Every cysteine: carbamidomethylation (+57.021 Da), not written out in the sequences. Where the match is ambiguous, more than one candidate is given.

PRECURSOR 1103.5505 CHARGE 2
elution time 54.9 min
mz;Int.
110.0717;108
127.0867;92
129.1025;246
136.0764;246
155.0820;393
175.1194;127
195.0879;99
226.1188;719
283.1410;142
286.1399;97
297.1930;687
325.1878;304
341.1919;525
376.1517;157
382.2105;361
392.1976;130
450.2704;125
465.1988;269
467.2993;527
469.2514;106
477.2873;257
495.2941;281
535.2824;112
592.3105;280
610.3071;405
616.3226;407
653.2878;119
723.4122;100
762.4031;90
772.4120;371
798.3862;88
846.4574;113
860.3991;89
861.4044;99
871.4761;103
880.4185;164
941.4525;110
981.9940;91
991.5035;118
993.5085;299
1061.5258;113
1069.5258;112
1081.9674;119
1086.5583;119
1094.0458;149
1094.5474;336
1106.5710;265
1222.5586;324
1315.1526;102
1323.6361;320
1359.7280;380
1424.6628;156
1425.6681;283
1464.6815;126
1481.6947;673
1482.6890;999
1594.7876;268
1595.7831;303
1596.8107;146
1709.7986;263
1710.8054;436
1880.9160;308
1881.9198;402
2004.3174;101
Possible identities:
  GAVVGIDLGTTNSCVAVMEGKQ (confidence 60%)
Ion assignments: 653.2878 y12-H2O(2+), 762.4031 y7, 1094.5474 precursor-H2O(2+), 1222.5586 y11, 1323.6361 y12, 1424.6628 y13, 1464.6815 y14-NH3, 1481.6947 y14, 1482.6890 y14 iso1, 1594.7876 y15, 1595.7831 y15 iso1, 1596.8107 b17-H2O, 1709.7986 y16, 1710.8054 y16 iso1

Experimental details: The sample derives from Homo sapiens. Peptide fragmentation: HCD.